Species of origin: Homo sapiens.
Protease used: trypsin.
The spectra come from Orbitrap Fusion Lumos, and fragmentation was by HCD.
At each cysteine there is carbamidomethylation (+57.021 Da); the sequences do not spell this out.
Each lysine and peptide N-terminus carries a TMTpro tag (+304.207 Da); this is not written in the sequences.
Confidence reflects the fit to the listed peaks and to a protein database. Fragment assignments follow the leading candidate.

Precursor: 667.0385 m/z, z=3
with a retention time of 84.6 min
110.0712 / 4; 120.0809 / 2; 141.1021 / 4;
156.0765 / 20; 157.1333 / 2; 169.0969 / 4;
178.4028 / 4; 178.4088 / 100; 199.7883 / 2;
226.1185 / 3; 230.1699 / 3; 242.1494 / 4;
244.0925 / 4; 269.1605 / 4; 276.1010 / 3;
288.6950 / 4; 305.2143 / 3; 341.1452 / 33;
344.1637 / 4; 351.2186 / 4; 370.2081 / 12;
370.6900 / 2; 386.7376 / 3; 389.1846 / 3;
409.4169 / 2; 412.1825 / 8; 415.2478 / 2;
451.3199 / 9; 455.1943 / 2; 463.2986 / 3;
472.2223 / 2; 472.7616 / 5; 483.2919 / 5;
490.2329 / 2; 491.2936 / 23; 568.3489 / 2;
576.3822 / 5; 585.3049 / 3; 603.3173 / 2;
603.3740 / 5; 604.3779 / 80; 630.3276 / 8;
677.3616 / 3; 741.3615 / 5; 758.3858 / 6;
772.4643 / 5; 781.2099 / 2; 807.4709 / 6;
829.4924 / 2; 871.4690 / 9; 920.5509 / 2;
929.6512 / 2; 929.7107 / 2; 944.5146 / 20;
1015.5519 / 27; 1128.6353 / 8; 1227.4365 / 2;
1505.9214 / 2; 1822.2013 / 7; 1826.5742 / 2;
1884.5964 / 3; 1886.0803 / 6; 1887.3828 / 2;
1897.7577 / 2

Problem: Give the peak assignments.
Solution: b2 (604.3779), internal-PAGD (341.1452), b7 (1015.5519), b1 (491.2936), y1 (156.0765), b6 (944.5146), y3 (370.2081), y7 (871.4690), b8 (1128.6353), internal-PAGDA (412.1825), y5 (630.3276), y6 (758.3858), y7-CH4SO (807.4709), b4 (772.4643), y6-NH3 (741.3615), y4 (483.2919), a2 (576.3822), y2 (269.1605), internal-PA (169.0969), imm. H (110.0712), internal-AGD (244.0925), internal-PA-CO (141.1021), y4²⁺ (242.1494), internal-LQM[Oxidation] (389.1846), internal-QM[Oxidation] (276.1010), internal-PAG (226.1185), intact tag (305.2143), a1 (463.2986), y6-H2O²⁺ (370.6900), internal-QM[Oxidation]IT (490.2329), y8-CH4SO (920.5509), b5 (829.4924)

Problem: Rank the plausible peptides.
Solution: WLPAGDALLQM[Oxidation]ITIH
Confidence: confident, 99%